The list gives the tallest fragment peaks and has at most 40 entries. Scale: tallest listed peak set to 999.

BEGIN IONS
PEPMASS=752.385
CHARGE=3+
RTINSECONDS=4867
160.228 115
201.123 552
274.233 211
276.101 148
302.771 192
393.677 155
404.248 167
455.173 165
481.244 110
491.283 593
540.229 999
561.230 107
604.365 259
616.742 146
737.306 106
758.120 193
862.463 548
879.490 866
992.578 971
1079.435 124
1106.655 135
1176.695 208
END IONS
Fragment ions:
404.25,y4
491.28,y5
604.37,y6
879.49,y8
992.58,y9
1176.70,y11
561.23,b5
1079.44,b10
862.46,y8-NH3
201.12,int. IS
276.10,int. M(ox)Q
Rank 1: VAM(ox)QDATAQM(ox)ALLQFISSGLK (0.90)
Matched intensity: 64% | Cleavages seen: 7 of 20 | Source protein: Aconitate hydratase, mitochondrial (mAcon1, Q9VIE8) | Protein positions: 103-123 | Organism: Drosophila melanogaster | Precursor neutral mass: 2254.133 Da

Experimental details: The biological material was derived from Drosophila melanogaster. Sample conditions: material: flight muscle. The proteins were cleaved with trypsin. Acquisition details: instrument Q Exactive HF, fragmentation HCD.